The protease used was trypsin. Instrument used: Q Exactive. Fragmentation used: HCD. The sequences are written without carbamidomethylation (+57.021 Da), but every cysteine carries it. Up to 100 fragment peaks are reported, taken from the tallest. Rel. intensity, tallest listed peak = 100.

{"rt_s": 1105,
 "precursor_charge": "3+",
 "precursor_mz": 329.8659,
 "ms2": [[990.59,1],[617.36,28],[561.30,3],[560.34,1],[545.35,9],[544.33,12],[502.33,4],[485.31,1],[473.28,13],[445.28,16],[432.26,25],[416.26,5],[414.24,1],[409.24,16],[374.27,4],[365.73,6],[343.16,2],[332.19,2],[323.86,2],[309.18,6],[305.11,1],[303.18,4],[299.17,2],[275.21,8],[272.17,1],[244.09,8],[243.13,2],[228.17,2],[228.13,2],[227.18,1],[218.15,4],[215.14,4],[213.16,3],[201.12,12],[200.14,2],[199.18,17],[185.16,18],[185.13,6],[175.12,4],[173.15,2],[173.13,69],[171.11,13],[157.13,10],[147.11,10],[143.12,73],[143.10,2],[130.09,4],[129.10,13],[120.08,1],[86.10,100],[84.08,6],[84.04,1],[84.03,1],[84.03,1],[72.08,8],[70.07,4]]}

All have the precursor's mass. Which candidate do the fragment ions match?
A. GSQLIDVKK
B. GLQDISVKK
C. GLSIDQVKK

(C)
Counting the matched b and y ions gives 3 for A, 6 for B and 9 for C.

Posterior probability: 99%
Fragment matches:
* 72.08 = imm. V
* 84.04 = imm. Q-NH3
* 84.08 = imm. K-NH3
* 86.10 = imm. L/I
* 129.10 = y1-H2O
* 130.09 = y1-NH3
* 143.12 = a2
* 147.11 = y1
* 171.11 = b2
* 173.13 = int. LS-CO
* 200.14 = int. QV-CO
* 201.12 = int. LS
* 228.13 = int. QV
* 228.17 = int. VK
* 244.09 = int. DQ
* 275.21 = y2
* 309.18 = y5++
* 323.86 = prec-H2O+++
* 343.16 = int. DQV
* 365.73 = y6++
* 374.27 = y3
* 409.24 = y7++
* 485.31 = y4-NH3
* 502.33 = y4
* 617.36 = y5